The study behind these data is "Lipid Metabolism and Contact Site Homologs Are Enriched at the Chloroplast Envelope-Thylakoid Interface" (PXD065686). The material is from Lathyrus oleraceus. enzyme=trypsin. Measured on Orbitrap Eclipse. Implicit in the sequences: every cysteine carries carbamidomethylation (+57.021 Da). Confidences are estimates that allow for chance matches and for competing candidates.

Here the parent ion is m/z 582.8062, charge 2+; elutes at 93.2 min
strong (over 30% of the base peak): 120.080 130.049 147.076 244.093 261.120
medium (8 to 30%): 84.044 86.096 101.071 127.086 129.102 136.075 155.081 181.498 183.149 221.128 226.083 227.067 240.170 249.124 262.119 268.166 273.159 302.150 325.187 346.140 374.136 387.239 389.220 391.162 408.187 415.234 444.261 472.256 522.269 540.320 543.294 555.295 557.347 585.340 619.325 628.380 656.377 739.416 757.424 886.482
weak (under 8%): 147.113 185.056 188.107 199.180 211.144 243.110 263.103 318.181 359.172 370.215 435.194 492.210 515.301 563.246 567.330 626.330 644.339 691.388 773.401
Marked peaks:
147.076	y1
261.120	y2
408.187	y3
155.081	b2
268.166	b3
325.187	b4
472.256	b5
585.340	b6
656.377	b7
757.424	b8
130.049	y1-NH3
243.110	y2-H2O
244.093	y2-NH3
391.162	y3-NH3
492.210	y4-NH3
563.246	y5-NH3
567.330	b6-H2O
739.416	b8-H2O
886.482	b9-H2O
127.086	a2
240.170	a3
444.261	a5
557.347	a6
628.380	a7
183.149	int PI-CO
211.144	int PI
221.128	int TF-CO
249.124	int TF
262.119	int FN
318.181	int IGF
389.220	int GFIA
415.234	int PIGF
84.044	immonium Q-NH3
86.096	immonium L/I
101.071	immonium Q
120.080	immonium F
Top candidate: GPIGFIATFNQ
Estimated probability: 99%
Modifications: none; Calculated mass: 1163.5975 Da; Cleavages seen: 9 of 10; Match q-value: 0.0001; Organism: Pisum sativum; Stretches of unproven order: G1-P2